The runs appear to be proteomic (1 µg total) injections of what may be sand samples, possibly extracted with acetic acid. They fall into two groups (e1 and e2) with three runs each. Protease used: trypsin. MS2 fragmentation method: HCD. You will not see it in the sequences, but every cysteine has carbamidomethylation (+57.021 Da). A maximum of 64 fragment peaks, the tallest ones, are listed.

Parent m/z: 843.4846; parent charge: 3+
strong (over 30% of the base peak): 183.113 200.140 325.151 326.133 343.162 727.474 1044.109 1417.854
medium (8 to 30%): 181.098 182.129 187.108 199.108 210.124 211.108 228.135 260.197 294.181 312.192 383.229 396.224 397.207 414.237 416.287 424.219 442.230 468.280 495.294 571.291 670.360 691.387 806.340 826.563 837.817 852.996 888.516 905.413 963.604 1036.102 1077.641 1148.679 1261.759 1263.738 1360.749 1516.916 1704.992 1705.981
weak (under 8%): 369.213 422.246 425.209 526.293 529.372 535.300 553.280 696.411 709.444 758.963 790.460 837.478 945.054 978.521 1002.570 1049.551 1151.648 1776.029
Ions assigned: 260.197 is y(2), 416.287 is y(4), 529.372 is y(5), 727.474 is y(7), 963.604 is y(9), 1077.641 is y(10), 1148.679 is y(11), 1261.759 is y(12), 1417.854 is y(14), 1516.916 is y(15), 758.963 is y(15)(2+), 1704.992 is y(17), 852.996 is y(17)(2+), 1776.029 is y(18), 888.516 is y(18)(2+), 945.054 is y(19)(2+), 1044.109 is y(21)(2+), 228.135 is b(2), 343.162 is b(3), 442.230 is b(4), 210.124 is b(2)-18, 211.108 is b(2)-17, 325.151 is b(3)-18, 326.133 is b(3)-17, 424.219 is b(4)-18, 425.209 is b(4)-17, 200.140 is a(2), 414.237 is a(4), 837.478 is p-18(3+), 181.098 is int. PT-18, 199.108 is int. PT, 294.181 is int. PTL-18, 312.192 is int. PTL, 369.213 is int. PTIG, 383.229 is int. PTLA, 468.280 is int. PTIGV, 571.291 is int. PTLAGM, 837.817 is p-18(3+) isotope
Ranked matches:
1. QVDVPTLAGMVGVLANHVPTIGVLK, 0.99
Modifications: none | Molecular formula: C114H194N30O32S | Monoisotopic mass: 2527.4196 Da | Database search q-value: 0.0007 | Observed mass: 2527.432 Da | Order taken from the database: Q1-V2, P5-T6, G9-M10, G12-V13, H17-V18, P19-T20, G22-V23, L24-K25